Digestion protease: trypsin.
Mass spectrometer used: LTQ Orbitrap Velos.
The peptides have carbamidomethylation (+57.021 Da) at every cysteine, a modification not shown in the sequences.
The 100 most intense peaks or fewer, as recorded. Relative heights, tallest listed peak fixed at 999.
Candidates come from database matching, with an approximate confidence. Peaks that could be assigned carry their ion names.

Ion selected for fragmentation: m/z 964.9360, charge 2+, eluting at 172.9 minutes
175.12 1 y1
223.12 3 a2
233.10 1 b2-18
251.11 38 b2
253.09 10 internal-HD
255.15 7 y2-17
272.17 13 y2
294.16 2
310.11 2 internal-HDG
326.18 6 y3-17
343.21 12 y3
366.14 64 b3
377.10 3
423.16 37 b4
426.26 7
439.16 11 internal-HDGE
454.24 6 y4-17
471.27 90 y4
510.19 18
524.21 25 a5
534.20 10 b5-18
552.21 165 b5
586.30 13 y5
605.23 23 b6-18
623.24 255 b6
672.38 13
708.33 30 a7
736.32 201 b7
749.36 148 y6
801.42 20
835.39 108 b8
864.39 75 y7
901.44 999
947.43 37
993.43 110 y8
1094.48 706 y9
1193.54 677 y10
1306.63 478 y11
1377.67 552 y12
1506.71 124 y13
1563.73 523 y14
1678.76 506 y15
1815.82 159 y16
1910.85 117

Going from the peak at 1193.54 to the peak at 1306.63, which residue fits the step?
They sit 113.09 apart, and that matches leucine or isoleucine (L/I) (residue mass 113.08).

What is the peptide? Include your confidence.
(ac)-AHDGEALVTEDYDQAPR [firm]

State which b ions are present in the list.
b2, b3, b4, b5, b6, b7 and b8.

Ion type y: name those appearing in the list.
y1, y2, y3, y4, y5, y6, y7, y8, y9, y10, y11, y12, y13, y14, y15 and y16.